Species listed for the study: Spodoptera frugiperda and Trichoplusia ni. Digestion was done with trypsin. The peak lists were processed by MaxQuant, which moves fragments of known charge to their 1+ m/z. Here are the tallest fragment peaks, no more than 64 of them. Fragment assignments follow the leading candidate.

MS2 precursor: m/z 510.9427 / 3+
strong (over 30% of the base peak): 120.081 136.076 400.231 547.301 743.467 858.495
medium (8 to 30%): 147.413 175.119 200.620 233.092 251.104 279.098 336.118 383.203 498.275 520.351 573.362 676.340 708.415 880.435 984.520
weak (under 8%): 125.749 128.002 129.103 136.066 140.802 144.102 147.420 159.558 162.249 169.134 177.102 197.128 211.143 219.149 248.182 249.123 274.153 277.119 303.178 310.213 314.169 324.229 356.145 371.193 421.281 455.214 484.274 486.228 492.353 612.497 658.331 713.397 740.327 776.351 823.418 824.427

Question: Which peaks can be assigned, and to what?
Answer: Imm-F 120.081, int. PV-CO 169.134, y1 175.119, int. PV 197.128, y3²⁺ 200.620, b2 211.143, int. FE-CO 249.123, y4²⁺ 274.153, int. FE 277.119, y2 303.178, int. LPV 310.213, b3 324.229, y3-NH3 383.203, y3 400.231, b4 421.281, a5 492.353, b5 520.351, y4 547.301, y5-H2O 658.331, y5 676.340, b7 708.415, y6 823.418, y7 880.435, b9 984.520

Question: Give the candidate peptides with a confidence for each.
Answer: LPLPVMGFEFPQR 99%

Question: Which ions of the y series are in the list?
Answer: y1, y2, y3, y4, y5, y6 and y7.

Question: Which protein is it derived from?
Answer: SFRICE_017831 (LOC118273340, A0A2H1VNR4, Spodoptera frugiperda), residues 338 to 350; number of other genes with the same peptide: 1.

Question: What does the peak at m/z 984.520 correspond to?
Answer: That's b9 at m/z 984.520, in other words the first 9 residues (LPLPVMGFE), charge 1+.